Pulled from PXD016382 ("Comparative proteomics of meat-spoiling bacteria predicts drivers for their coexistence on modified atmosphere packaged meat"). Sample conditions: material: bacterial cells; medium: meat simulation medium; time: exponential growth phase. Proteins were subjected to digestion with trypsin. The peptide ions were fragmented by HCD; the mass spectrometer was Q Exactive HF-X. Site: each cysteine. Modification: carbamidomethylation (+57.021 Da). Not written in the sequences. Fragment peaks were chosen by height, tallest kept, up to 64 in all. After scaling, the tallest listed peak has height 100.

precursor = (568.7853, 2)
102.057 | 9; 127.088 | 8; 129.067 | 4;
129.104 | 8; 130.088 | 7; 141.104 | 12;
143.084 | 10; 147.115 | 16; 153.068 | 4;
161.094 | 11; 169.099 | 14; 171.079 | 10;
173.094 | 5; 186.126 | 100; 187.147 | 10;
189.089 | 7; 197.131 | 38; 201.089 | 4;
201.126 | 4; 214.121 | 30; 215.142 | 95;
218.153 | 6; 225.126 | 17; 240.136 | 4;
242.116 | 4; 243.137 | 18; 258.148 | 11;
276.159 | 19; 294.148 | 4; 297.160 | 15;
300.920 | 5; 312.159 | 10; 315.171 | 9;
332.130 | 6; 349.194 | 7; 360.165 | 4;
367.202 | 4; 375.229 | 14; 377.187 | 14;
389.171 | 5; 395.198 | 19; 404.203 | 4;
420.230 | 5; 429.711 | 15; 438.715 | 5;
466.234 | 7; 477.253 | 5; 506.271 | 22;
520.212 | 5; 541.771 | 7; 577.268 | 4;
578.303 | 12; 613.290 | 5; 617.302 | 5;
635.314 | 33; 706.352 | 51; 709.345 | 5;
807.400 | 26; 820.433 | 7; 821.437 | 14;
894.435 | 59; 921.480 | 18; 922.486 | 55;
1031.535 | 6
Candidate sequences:
- ELSTAEMVEK, 99%
Elemental formula: C47H81N11O19S; Mass error: +11.4 ppm; Intensity explained: 52%; Bonds covered: 8 of 9; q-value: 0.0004; Protein: Large ribosomal subunit protein uL29 (rpmC, A0A2R7ZTN3); Measured neutral mass: 1135.556 Da
Peaks accounted for: {"a1": 102.057, "y1-18": 129.104, "y1-17": 130.088, "y1": 147.115, "int ST-28": 161.094, "int ST-18": 171.079, "int TA": 173.094, "int ST": 189.089, "int AE": 201.089, "int LS": 201.126, "a2": 215.142, "b2-18": 225.126, "b2": 243.137, "y2-18": 258.148, "y2": 276.159, "b3-18": 312.159, "int AEM": 332.130, "int EMV": 360.165, "y3": 375.229, "int STAE": 389.171, "y7-18^2": 395.198, "y7^2": 404.203, "y8-18^2": 438.715, "y4": 506.271, "b6-18": 613.290, "y5-18": 617.302, "y5": 635.314, "y6": 706.352, "y7": 807.400, "y8": 894.435}
Probable co-eluting peptide: NVTIETGAMAK (2+, m/z 567.80): b2 214.121, y2 218.153, b3 315.171, y3 349.194, y4 420.230, y5 477.253, y6 578.303, y8 820.433, y9 921.480